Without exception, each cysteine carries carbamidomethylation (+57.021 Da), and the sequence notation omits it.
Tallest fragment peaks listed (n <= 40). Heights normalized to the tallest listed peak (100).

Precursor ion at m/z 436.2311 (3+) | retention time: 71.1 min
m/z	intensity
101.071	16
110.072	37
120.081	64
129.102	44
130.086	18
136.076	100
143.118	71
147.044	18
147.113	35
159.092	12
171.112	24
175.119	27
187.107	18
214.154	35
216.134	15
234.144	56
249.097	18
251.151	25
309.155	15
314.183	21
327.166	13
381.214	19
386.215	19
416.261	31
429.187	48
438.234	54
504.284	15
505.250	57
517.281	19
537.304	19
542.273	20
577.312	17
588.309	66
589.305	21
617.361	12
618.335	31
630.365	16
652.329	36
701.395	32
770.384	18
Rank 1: YQHLIDVGFSK
Confidence: 99%
Calculated mass: 1305.6717 Da | Share of listed intensity explained: 50% | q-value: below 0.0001 | From protein: Cell division cycle protein 23 homolog (Cdc23, Q8BGZ4) | Location: 251-261 | Species: Mus musculus | Order not fixed by the main ion series: Y1-H3
Explained peaks: y1 (147.113); y2 (234.144); y3 (381.214); y4 (438.234); y5 (537.304); y6 (652.329); b3 (429.187); b4 (542.273); b6 (770.384); y1-H2O (129.102); y1-NH3 (130.086); y2-H2O (216.134); int. HL (251.151); Q immonium (101.071); H immonium (110.072); F immonium (120.081); Y immonium (136.076)

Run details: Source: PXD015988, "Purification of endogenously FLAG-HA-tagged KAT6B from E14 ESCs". Organism of origin: Mus musculus. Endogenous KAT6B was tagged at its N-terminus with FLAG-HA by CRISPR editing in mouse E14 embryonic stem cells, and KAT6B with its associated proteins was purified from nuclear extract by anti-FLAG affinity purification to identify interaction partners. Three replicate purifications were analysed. The sample: strain: E14 embryonic stem cells; material: nuclear extract; genotype: endogenous N-terminal FLAG-HA-tagged Kat6b; treatment: FLAG affinity purification, bait KAT6B; extract: anti-FLAG pull-down eluate, in-gel trypsin digest. Protease used: trypsin. Instrument: Orbitrap Fusion Lumos; fragmentation: HCD.